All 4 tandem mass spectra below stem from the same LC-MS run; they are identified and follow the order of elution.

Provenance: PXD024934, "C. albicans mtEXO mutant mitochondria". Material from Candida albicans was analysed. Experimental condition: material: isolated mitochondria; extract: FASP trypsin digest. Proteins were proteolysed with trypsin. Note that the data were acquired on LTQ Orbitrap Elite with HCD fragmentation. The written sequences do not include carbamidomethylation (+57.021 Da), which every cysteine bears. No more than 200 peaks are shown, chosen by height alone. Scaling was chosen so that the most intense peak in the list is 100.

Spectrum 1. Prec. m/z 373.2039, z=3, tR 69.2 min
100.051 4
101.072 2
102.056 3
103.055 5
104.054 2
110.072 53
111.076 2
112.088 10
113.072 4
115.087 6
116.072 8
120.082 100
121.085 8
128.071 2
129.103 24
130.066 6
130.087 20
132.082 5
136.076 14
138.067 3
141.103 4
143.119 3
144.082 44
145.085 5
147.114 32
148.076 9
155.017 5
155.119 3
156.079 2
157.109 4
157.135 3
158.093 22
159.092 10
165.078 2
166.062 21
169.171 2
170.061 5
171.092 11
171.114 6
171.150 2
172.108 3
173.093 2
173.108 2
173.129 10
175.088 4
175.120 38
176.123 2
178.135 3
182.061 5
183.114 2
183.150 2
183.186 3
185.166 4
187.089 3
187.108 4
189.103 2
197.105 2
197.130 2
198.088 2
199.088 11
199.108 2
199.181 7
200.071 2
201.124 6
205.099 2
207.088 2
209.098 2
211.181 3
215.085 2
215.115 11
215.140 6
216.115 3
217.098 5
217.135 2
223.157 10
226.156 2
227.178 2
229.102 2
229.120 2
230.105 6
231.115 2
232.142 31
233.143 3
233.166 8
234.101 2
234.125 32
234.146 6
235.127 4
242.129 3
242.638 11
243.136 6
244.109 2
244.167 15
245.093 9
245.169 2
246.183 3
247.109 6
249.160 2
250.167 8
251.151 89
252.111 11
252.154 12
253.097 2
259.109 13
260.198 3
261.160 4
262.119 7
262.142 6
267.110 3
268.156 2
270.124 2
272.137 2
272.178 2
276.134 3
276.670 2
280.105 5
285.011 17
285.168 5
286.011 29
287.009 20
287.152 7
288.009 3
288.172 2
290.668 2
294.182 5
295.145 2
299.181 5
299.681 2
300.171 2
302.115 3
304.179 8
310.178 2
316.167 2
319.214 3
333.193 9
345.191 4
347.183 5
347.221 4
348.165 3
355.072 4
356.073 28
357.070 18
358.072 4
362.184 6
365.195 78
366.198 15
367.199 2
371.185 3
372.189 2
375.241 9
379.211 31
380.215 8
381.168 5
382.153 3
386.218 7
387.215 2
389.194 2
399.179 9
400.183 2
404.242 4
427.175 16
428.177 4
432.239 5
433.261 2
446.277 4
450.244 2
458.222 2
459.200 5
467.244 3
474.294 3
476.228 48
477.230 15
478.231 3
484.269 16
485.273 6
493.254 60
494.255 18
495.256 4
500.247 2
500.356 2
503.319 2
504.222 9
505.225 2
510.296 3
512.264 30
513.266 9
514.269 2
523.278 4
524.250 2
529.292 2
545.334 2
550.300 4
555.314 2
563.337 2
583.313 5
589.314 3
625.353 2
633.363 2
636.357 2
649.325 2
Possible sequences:
1. IHNFINFGR (confident)
Chemical formula: C52H76N16O12 | Share of listed intensity explained: 50% | Cleavages seen: 7 of 8 | Observed mass: 1116.590 Da
Fragment ions:
- 110.072: imm H
- 111.076: imm H isotope
- 112.088: imm R-NH3
- 120.082: imm F
- 121.085: imm F isotope
- 157.109: y1-H2O
- 158.093: y1-NH3
- 175.120: y1
- 176.123: y1 isotope
- 205.099: internal-FG
- 215.115: y2-NH3
- 223.157: a2
- 232.142: y2
- 233.143: y2 isotope
- 233.166: internal-FI-CO
- 234.125: internal-NF-CO
- 235.127: internal-NF-CO isotope
- 251.151: b2
- 252.111: internal-HN
- 252.154: b2 isotope
- 261.160: internal-FI
- 262.119: internal-NF
- 347.183: b3-H2O
- 348.165: b3-NH3
- 362.184: y3-NH3
- 365.195: b3
- 366.198: b3 isotope
- 367.199: b3 2nd isotope
- 379.211: y3
- 380.215: y3 isotope
- 399.179: internal-HNF
- 400.183: internal-HNF isotope
- 476.228: y4-NH3
- 477.230: y4-NH3 isotope
- 478.231: y4-NH3 2nd isotope
- 484.269: a4
- 485.273: a4 isotope
- 493.254: y4
- 494.255: y4 isotope
- 495.256: y4 2nd isotope
- 512.264: b4
- 513.266: b4 isotope
- 514.269: b4 2nd isotope
- 589.314: y5-NH3
- 625.353: b5

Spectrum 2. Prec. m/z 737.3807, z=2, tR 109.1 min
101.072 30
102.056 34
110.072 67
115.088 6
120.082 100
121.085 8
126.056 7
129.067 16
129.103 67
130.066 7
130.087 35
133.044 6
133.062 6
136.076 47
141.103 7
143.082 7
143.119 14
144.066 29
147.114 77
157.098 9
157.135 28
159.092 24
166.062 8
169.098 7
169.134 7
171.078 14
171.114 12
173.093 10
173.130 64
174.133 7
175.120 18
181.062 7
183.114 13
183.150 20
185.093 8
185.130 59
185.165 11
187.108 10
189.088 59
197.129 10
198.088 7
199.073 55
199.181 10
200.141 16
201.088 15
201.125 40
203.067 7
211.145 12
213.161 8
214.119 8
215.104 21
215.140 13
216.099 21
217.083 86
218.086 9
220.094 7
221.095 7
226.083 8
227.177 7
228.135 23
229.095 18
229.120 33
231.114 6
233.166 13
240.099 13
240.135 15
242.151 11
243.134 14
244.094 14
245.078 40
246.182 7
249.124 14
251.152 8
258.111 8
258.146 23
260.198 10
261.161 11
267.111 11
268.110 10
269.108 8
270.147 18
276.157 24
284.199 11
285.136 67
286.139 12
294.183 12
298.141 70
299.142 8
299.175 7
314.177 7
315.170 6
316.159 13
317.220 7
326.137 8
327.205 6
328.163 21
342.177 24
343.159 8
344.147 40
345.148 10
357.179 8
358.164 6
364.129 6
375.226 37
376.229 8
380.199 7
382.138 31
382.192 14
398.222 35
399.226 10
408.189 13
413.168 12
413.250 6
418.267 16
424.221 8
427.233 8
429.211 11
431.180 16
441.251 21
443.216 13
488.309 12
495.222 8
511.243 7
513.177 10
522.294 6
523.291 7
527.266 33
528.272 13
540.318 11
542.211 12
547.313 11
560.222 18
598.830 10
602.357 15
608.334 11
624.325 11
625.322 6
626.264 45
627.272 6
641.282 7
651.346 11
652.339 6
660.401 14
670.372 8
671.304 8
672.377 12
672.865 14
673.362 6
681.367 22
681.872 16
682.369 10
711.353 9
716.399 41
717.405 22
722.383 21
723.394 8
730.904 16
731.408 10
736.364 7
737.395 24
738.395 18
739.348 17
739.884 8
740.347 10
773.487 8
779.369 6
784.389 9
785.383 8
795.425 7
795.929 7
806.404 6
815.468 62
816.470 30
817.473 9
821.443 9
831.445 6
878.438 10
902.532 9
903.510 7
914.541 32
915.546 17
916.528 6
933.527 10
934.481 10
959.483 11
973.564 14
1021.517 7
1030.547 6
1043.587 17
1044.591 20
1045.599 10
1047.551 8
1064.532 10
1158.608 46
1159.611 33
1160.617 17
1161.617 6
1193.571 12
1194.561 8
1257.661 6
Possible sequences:
1. DTVDEVVNNIVEK (confident)
Chemical formula: C62H104N16O25 | Share of listed intensity explained: 35% | Cleavages seen: 11 of 12 | Observed mass: 1472.747 Da
Fragment ions:
- 102.056: imm E
- 129.103: y1-H2O
- 130.087: y1-NH3
- 147.114: y1
- 189.088: a2
- 199.073: b2-H2O
- 217.083: b2
- 218.086: b2 isotope
- 258.146: y2-H2O
- 276.157: y2
- 298.141: b3-H2O
- 299.142: b3-H2O isotope
- 326.137: internal-VDE-H2O
- 327.205: internal-NIV
- 328.163: internal-VNN
- 342.177: internal-NNI
- 344.147: internal-VDE
- 345.148: internal-VDE isotope
- 375.226: y3
- 376.229: y3 isotope
- 413.168: b4-H2O
- 427.233: internal-VVNN
- 431.180: b4
- 441.251: internal-VNNI
- 443.216: internal-VDEV
- 488.309: y4
- 522.294: y9++
- 542.211: b5-H2O
- 560.222: b5
- 602.357: y5
- 641.282: b6-H2O
- 716.399: y6
- 717.405: y6 isotope
- 815.468: y7
- 816.470: y7 isotope
- 817.473: y7 2nd isotope
- 914.541: y8
- 915.546: y8 isotope
- 1043.587: y9
- 1044.591: y9 isotope
- 1045.599: y9 2nd isotope
- 1158.608: y10
- 1159.611: y10 isotope
- 1160.617: y10 2nd isotope
- 1161.617: y10 3rd isotope
Likely co-fragmented peptide: EKKPIHAEPPSFVEQSTAAEILETGIK [z=4] - y2 260.198, y3 317.220, y4 418.267, y5 547.313, y6 660.401, y7 773.487, b8 933.527, y9 973.564

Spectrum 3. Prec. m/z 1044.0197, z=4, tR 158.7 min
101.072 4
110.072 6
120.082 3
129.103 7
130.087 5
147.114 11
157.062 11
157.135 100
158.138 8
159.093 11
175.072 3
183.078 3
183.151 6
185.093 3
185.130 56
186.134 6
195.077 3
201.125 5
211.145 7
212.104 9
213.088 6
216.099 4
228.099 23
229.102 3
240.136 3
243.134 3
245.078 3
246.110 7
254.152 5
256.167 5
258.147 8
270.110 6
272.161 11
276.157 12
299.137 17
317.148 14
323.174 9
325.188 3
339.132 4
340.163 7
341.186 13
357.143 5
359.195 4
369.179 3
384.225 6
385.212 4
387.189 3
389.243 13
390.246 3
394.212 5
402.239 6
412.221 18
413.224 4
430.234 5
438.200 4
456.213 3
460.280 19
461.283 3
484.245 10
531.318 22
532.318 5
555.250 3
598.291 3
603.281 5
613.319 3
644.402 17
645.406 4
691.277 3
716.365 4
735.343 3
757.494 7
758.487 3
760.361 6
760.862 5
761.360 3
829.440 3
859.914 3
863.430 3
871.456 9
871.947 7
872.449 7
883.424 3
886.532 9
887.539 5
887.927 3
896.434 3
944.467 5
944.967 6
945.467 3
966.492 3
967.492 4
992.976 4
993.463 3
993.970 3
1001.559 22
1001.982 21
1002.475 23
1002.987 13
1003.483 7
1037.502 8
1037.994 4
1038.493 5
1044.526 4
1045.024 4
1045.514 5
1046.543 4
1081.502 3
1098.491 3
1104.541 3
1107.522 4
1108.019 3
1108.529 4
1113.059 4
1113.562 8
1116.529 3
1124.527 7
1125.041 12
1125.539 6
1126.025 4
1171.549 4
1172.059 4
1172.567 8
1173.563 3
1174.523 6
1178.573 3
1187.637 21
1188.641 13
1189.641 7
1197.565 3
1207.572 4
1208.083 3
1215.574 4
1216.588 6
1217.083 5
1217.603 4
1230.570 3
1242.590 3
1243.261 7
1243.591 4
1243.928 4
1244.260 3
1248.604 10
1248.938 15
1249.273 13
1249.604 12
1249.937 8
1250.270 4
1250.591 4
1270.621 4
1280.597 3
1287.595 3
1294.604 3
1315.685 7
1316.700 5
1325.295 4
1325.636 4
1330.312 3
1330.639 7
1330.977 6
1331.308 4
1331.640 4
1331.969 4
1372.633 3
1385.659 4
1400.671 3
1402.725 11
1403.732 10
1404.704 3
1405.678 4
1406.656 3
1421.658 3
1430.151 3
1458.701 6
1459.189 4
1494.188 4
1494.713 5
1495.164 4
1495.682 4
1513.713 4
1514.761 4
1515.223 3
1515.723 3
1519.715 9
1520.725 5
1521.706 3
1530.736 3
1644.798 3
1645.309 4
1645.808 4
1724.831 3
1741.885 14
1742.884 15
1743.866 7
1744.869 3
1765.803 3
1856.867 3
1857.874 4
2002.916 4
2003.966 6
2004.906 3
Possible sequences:
1. AISSAPDGSVFLLHACAHNPTGLDPNQSQWDEILAALEK (confident)
Chemical formula: C183H282N50O60S | Share of listed intensity explained: 57% | Cleavages seen: 19 of 38 | Observed mass: 4172.050 Da
Fragment ions:
- 101.072: imm Q
- 110.072: imm H
- 120.082: imm F
- 129.103: y1-H2O
- 130.087: y1-NH3
- 147.114: y1
- 157.062: internal-SS-H2O
- 157.135: a2
- 158.138: a2 isotope
- 159.093: imm W
- 175.072: internal-SS
- 185.093: internal-PD-CO
- 185.130: b2
- 186.134: b2 isotope
- 201.125: internal-IS
- 212.104: internal-NP
- 213.088: internal-PD
- 216.099: internal-QS
- 228.099: internal-SSA-H2O
- 229.102: internal-SSA-H2O isotope
- 243.134: internal-EI
- 245.078: internal-DE
- 246.110: internal-SSA
- 254.152: b3-H2O
- 256.167: internal-LAA
- 258.147: y2-H2O
- 270.110: internal-PDG
- 272.161: b3
- 276.157: y2
- 340.163: internal-PNQ
- 341.186: b4-H2O
- 357.143: internal-PDGS
- 359.195: b4
- 385.212: internal-AALE
- 387.189: internal-TGLD
- 389.243: y3
- 390.246: y3 isotope
- 402.239: a5
- 412.221: b5-H2O
- 413.224: b5-H2O isotope
- 430.234: b5
- 456.213: internal-PDGSV
- 460.280: y4
- 461.283: y4 isotope
- 484.245: internal-PTGLD
- 531.318: y5
- 532.318: y5 isotope
- 603.281: internal-PDGSVF
- 644.402: y6
- 645.406: y6 isotope
- 757.494: y7
- 871.456: y15++
- 886.532: y8
- 887.539: y8 isotope
- 1001.559: y9
- 1104.541: y20-NH3++
- 1113.059: y20++
- 1113.562: y20++ isotope
- 1187.637: y10
- 1188.641: y10 isotope
- 1189.641: y10 2nd isotope
- 1216.588: b24++
- 1217.083: b24++ isotope
- 1248.604: y34+++
- 1248.938: y34+++ isotope
- 1249.273: y34+++ 2nd isotope
- 1249.604: y34+++ 3rd isotope
- 1315.685: y11
- 1330.312: y37+++
- 1330.639: y37+++ isotope
- 1330.977: y37+++ 2nd isotope
- 1331.308: y37+++ 3rd isotope
- 1402.725: y12
- 1403.732: y12 isotope
- 1514.761: y27++
- 1741.885: y15
- 1742.884: y15 isotope

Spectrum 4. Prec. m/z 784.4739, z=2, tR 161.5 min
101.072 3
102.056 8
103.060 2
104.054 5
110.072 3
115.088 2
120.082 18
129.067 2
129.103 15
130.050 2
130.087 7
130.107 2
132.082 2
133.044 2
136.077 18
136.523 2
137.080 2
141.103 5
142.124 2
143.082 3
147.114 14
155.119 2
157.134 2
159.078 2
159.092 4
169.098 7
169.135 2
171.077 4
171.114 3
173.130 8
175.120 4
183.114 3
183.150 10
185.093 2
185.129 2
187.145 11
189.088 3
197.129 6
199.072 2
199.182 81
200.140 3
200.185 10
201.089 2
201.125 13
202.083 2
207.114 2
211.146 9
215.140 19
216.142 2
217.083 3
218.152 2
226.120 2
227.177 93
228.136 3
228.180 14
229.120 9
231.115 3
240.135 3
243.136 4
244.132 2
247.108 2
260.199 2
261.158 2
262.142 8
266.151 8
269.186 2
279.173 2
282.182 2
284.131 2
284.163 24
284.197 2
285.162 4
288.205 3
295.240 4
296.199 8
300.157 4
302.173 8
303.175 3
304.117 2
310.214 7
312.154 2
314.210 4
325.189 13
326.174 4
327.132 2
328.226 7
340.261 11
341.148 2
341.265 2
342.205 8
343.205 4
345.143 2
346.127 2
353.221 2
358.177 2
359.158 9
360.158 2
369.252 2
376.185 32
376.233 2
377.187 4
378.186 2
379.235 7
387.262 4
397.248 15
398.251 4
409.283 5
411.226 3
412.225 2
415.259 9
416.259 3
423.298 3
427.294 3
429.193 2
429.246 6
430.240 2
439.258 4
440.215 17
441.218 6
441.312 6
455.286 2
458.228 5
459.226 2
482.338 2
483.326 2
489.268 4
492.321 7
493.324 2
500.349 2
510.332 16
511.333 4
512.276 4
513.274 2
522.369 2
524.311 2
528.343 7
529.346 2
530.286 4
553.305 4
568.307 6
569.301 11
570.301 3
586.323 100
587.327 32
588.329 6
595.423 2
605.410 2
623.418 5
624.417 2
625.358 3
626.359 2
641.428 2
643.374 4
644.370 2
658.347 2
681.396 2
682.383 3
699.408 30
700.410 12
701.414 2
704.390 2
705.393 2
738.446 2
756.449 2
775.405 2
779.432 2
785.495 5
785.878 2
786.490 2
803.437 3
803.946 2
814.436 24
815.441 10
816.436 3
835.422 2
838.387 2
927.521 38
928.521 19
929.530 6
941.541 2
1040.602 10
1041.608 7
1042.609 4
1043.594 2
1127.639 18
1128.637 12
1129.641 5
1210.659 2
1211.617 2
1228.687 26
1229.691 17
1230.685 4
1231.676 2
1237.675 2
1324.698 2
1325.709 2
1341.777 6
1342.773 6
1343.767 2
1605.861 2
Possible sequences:
1. LLITSILDLPINDK (confident)
Chemical formula: C72H126N16O22 | Share of listed intensity explained: 75% | Cleavages seen: 12 of 13 | Observed mass: 1566.933 Da
Fragment ions:
- 129.103: y1-H2O
- 130.087: y1-NH3
- 130.107: y1-H2O isotope
- 147.114: y1
- 171.077: internal-TS-H2O
- 173.130: internal-SI-CO
- 183.114: internal-SI-H2O
- 183.150: internal-LP-CO
- 187.145: internal-IT-CO
- 189.088: internal-TS
- 197.129: internal-IT-H2O
- 199.182: a2
- 200.140: internal-IN-CO
- 200.185: a2 isotope
- 201.125: internal-SI
- 211.146: internal-LP
- 215.140: internal-IT
- 216.142: internal-IT isotope
- 227.177: b2
- 228.136: internal-IN
- 228.180: b2 isotope
- 229.120: internal-LD
- 244.132: y2-H2O
- 262.142: y2
- 284.163: internal-ITS-H2O
- 296.199: internal-SIL-H2O
- 302.173: internal-ITS
- 303.175: internal-ITS isotope
- 310.214: internal-LIT-H2O
- 314.210: internal-SIL
- 325.189: internal-PIN
- 326.174: internal-DLP
- 328.226: internal-LIT
- 340.261: b3
- 341.265: b3 isotope
- 342.205: internal-ILD
- 343.205: internal-ILD isotope
- 358.177: y3-H2O
- 359.158: y3-NH3
- 360.158: y3-NH3 isotope
- 376.185: y3
- 377.187: y3 isotope
- 415.259: internal-LITS
- 416.259: internal-LITS isotope
- 423.298: b4-H2O
- 439.258: internal-LDLP
- 440.215: internal-PIND
- 441.218: internal-PIND isotope
- 441.312: b4
- 489.268: y4
- 500.349: a5
- 510.332: b5-H2O
- 511.333: b5-H2O isotope
- 528.343: b5
- 529.346: b5 isotope
- 568.307: y5-H2O
- 569.301: y5-NH3
- 570.301: y5-NH3 isotope
- 586.323: y5
- 587.327: y5 isotope
- 588.329: y5 2nd isotope
- 623.418: b6-H2O
- 624.417: b6-H2O isotope
- 641.428: b6
- 681.396: y6-H2O
- 682.383: y6-NH3
- 699.408: y6
- 700.410: y6 isotope
- 701.414: y6 2nd isotope
- 814.436: y7
- 815.441: y7 isotope
- 927.521: y8
- 928.521: y8 isotope
- 929.530: y8 2nd isotope
- 1040.602: y9
- 1041.608: y9 isotope
- 1042.609: y9 2nd isotope
- 1127.639: y10
- 1128.637: y10 isotope
- 1129.641: y10 2nd isotope
- 1228.687: y11
- 1229.691: y11 isotope
- 1230.685: y11 2nd isotope
- 1341.777: y12
- 1342.773: y12 isotope
- 1343.767: y12 2nd isotope